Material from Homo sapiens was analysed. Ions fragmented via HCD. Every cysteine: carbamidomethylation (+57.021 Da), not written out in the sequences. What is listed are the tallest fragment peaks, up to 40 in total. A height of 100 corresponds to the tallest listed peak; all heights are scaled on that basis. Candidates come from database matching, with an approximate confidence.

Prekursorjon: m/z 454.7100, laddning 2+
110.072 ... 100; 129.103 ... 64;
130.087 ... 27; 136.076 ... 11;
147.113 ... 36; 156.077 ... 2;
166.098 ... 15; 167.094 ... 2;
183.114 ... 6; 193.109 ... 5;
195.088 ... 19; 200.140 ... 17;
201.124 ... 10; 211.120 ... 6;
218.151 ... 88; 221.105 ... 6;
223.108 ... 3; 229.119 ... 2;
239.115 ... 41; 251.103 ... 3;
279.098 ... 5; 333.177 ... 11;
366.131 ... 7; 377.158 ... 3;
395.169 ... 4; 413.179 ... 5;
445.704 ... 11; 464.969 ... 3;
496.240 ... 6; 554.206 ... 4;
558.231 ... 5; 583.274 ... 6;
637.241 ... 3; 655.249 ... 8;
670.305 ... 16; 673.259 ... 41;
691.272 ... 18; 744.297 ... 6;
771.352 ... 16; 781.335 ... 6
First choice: HTSSYDAK
Reliability: 99%
Theoretical neutral mass: 907.4036 Da | Species: Homo sapiens | Neutral mass: 907.405 Da | Order taken from the database: none
Peak annotations:
110.072	imm. H
129.103	y(1)-H2O
130.087	y(1)-NH3
136.076	imm. Y
147.113	y(1)
200.140	y(2)-H2O
201.124	y(2)-NH3
211.120	a(2)
218.151	y(2)
221.105	b(2)-H2O
223.108	internal-SY-CO
239.115	b(2)
251.103	internal-SY
279.098	internal-YD
333.177	y(3)
366.131	internal-SYD
395.169	b(4)-H2O
413.179	b(4)
445.704	precursor-H2O^2+
496.240	y(4)
558.231	b(5)-H2O
583.274	y(5)
670.305	y(6)
673.259	b(6)-H2O
691.272	b(6)
744.297	b(7)-H2O
771.352	y(7)